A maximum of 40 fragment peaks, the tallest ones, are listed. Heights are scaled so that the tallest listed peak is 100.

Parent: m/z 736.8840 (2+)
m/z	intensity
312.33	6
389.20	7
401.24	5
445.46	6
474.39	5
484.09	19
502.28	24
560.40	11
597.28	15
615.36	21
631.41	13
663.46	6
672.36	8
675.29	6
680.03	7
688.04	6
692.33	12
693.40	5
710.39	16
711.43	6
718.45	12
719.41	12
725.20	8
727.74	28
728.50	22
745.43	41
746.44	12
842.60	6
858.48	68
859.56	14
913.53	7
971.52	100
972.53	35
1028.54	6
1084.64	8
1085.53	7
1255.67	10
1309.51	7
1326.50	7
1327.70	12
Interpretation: GDDTIIINADNLAK (firm)
Molecular formula: C62H105N17O24 | Mass error: +1.1 ppm | Bonds covered: 8 of 13 | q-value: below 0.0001 | Neutral mass: 1471.753 Da
Peak assignments:
- 445.46: y4+
- 560.40: y5+ +D
- 631.41: y6+ +A
- 745.43: y7+ +N
- 858.48: y8+ +I
- 971.52: y9+ +I
- 1084.64: y10+ +I
- 389.20: b4+
- 502.28: b5+ +I
- 615.36: b6+ +I
- 842.60: b8+ +IN
- 913.53: b9+ +A
- 1028.54: b10+ +D
- 1255.67: b12+ +NL
- 597.28: b6-H2O+
- 710.39: b7-H2O+
- 474.39: a5+
- 727.74: parent-H2O++
- 746.44: y7+ M+1
- 859.56: y8+ M+1
- 972.53: y9+ M+1
- 1085.53: y10+ M+1

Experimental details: The study's record names Bathymodiolus thermophilus and Bathymodiolus azoricus. Recorded for this sample: material: gill tissue. The protease used was trypsin. The fragment scans are low resolution (about ±0.5 m/z).